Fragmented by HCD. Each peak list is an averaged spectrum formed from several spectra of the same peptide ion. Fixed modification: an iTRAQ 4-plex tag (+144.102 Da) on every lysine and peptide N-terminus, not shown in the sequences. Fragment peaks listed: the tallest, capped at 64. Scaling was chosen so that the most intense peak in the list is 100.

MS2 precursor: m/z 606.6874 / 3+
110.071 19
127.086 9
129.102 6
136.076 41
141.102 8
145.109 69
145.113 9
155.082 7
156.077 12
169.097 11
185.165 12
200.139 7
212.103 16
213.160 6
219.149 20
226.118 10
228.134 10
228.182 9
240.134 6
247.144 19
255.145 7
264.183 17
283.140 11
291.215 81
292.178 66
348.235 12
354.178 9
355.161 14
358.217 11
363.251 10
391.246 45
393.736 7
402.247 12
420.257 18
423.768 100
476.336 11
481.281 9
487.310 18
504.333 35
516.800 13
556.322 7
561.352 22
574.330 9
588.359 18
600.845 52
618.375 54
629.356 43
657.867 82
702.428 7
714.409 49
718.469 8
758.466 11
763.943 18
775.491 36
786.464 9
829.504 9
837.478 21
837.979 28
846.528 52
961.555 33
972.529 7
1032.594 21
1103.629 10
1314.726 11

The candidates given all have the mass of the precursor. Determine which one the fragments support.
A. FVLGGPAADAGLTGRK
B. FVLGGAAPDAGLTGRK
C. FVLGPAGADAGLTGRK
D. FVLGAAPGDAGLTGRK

The peptide is FVLGGPAADAGLTGRK (A).

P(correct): 99%
Labelled peaks: 127.086 [int(GP-28)], 141.102 [int(PA-28)], 145.109 [tag ion], 155.082 [int(GP)], 169.097 [int(PA)], 185.165 [int(VL-28)], 212.103 [int(GGP)], 213.160 [int(VL)], 226.118 [int(GPA)], 228.134 [int(LGG)], 240.134 [int(PAA)], 264.183 [a1], 283.140 [int(GGPA)], 291.215 [y1], 292.178 [b1], 355.161 [int(PAAD)], 363.251 [a2], 391.246 [b2], 423.768 [y7^2+], 476.336 [a3], 481.281 [y8^2+], 487.310 [y3-17], 504.333 [b3], 516.800 [y9^2+], 561.352 [b4], 588.359 [y4-17], 600.845 [y11^2+], 618.375 [b5], 629.356 [y12^2+], 657.867 [y13^2+], 714.409 [y14^2+], 718.469 [y5], 758.466 [y6-17], 763.943 [y15^2+], 775.491 [y6], 786.464 [b7], 829.504 [y7-17], 846.528 [y7], 961.555 [y8], 972.529 [b9], 1032.594 [y9], 1103.629 [y10], 1314.726 [b13]